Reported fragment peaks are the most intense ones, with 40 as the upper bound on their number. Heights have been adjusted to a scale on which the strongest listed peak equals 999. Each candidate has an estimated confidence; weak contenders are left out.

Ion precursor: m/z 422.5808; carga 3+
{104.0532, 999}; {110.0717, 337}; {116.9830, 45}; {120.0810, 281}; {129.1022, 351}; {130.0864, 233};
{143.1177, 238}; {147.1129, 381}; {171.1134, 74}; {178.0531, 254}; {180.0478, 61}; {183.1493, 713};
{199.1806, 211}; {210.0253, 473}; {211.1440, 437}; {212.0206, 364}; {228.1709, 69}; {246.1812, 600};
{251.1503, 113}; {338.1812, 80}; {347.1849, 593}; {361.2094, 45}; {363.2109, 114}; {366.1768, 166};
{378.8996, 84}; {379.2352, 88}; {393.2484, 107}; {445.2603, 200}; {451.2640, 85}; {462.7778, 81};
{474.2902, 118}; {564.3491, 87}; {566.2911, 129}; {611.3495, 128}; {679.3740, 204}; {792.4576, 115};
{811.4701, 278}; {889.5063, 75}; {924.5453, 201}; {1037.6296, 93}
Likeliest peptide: MPLLSLHLDVK (prob. 0.99)
Modified residues: none
Molecular formula: C58H100N14O15S
Precursor mass error: -0.6 ppm
Explained intensity: 49%
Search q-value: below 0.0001
Protein match: COMM domain-containing protein 8 (COMMD8, Q9NX08)
Measured neutral mass: 1264.721 Da
Labelled peaks:
{104.0532, 999} "immonium M"; {110.0717, 337} "immonium H"; {116.9830, 45} "?"; {120.0810, 281} "?"; {129.1022, 351} "y1-H2O"; {130.0864, 233} "y1-NH3";
{143.1177, 238} "?"; {147.1129, 381} "y1"; {171.1134, 74} "?"; {178.0531, 254} "?"; {180.0478, 61} "?"; {183.1493, 713} "?";
{199.1806, 211} "?"; {210.0253, 473} "?"; {211.1440, 437} "?"; {212.0206, 364} "?"; {228.1709, 69} "y2-H2O"; {246.1812, 600} "y2";
{251.1503, 113} "?"; {338.1812, 80} "int. SLH"; {347.1849, 593} "?"; {361.2094, 45} "y3"; {363.2109, 114} "?"; {366.1768, 166} "int. HLD";
{378.8996, 84} "y10(3+)"; {379.2352, 88} "y10(3+) 13C"; {393.2484, 107} "?"; {445.2603, 200} "?"; {451.2640, 85} "int. LSLH"; {462.7778, 81} "y8(2+)";
{474.2902, 118} "y4"; {564.3491, 87} "?"; {566.2911, 129} "?"; {611.3495, 128} "y5"; {679.3740, 204} "?"; {792.4576, 115} "b7";
{811.4701, 278} "y7"; {889.5063, 75} "?"; {924.5453, 201} "y8"; {1037.6296, 93} "y9"

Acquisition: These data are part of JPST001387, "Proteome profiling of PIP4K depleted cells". The biological material was derived from Homo sapiens. Sample details: strain: U2OS; material: cells. Proteins were digested with trypsin. Data acquired on Q Exactive.